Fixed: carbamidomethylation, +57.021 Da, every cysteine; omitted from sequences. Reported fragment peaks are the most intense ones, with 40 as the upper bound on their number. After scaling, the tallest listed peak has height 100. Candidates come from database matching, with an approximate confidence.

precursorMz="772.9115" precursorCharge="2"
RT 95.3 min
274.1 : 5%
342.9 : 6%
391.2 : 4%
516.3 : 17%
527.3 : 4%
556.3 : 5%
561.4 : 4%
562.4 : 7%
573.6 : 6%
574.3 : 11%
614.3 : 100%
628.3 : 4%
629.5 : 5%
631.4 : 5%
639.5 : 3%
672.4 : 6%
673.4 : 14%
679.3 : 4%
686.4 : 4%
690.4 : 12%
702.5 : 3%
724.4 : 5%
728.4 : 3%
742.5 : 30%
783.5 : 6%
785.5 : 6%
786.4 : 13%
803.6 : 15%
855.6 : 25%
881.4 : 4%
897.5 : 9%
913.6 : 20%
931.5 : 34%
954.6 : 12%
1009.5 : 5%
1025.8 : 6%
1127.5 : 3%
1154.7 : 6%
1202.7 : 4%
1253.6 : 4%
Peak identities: {"y6": 614.3, "y7": 742.5, "y8": 855.6, "y9": 954.6, "y10": 1025.8, "y11": 1154.7, "y12": 1253.6, "b3": 391.2, "b6": 690.4, "b7": 803.6, "b8": 931.5, "b11": 1202.7, "y7-H2O": 724.4, "b2-H2O": 274.1, "b5-NH3": 574.3, "b6-H2O": 672.4, "b6-NH3": 673.4, "b7-H2O": 785.5, "b7-NH3": 786.4, "b8-H2O": 913.6}
Top hit: QYVEAVLQPSSPAR
Reliability: 99%
Modified residues: none
Calculated mass: 1543.7995 Da
Error: +5.8 ppm
Explained intensity: 76%
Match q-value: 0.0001
Order not shown by the fragments: Q1-Y2, P9-S11, P12-R14

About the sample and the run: Sample from Leishmania donovani. Experimental condition: strain: HU3; material: promastigote cells; time: mid-logarithmic growth phase; medium: RPMI with 10% fetal bovine serum and hemin. Enzyme: trypsin. Spectra from LTQ Orbitrap Velos. MS2 resolution: low (0.5 m/z tolerance).